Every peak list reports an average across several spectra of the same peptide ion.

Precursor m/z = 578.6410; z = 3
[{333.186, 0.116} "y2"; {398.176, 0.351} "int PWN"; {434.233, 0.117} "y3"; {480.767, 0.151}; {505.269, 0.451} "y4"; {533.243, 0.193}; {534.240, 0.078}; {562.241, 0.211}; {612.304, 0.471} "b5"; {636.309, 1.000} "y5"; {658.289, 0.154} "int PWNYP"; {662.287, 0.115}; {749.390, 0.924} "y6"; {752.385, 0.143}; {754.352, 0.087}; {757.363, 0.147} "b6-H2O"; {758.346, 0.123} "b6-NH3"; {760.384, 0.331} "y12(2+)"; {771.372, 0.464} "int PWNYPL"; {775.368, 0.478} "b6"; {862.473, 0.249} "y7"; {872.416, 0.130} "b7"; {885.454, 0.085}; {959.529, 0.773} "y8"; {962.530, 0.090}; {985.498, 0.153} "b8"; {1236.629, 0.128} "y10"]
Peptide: ITPWNYPLLMATWK
How sure: almost certain
Chemical formula: C85H124N18O19S | Monoisotopic mass: 1732.9011 Da | Bonds covered: 10 of 13 | Stretches of unproven order: I1-T2, P3-W4, W13-K14

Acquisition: Organism of origin: Zea mays. The fragmentation method was CID.